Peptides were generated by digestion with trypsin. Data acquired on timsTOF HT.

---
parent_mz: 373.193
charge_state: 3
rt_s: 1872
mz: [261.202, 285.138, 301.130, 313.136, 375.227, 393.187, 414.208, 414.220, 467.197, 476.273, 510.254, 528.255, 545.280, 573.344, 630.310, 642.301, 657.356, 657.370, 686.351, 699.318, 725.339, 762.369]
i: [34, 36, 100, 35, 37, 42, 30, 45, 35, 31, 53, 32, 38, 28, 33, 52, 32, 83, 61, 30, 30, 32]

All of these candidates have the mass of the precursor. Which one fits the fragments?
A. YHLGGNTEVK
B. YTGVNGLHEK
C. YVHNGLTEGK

YHLGGNTEVK (A).

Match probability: 98%
Matched peaks: 375.23 -> y3, 476.27 -> y4, 301.13 -> b2, 414.21 -> b3, 528.26 -> b5, 642.30 -> b6, 630.31 -> y6-NH3, 686.35 -> y7-H2O, 510.25 -> b5-H2O, 313.14 -> b6-NH3²⁺, 725.34 -> b7-H2O